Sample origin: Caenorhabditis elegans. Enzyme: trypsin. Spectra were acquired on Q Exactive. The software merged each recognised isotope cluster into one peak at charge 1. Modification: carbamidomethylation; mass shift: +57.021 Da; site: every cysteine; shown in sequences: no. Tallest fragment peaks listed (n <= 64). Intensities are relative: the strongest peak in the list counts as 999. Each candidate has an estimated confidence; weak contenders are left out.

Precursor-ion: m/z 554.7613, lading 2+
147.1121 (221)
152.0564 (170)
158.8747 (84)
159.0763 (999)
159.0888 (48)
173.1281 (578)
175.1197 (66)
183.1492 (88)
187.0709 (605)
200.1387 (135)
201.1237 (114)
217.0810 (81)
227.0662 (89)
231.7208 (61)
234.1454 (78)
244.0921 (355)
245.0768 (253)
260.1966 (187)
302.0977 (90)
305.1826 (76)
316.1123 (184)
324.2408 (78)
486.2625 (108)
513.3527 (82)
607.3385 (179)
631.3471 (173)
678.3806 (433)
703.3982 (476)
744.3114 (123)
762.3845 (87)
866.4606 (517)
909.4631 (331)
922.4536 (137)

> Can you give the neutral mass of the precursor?
1107.508 Da = 2 × (m/z − 1.00728).

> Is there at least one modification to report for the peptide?
Nope.

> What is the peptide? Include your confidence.
#1 DADEAFAEIK, 99%

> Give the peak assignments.
147.1121 [y1], 159.0763 [a2], 187.0709 [b2], 260.1966 [y2], 302.0977 [b3], 316.1123 [int(ADE)], 607.3385 [y5], 678.3806 [y6], 922.4536 [y8]

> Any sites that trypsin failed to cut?
No missed sites.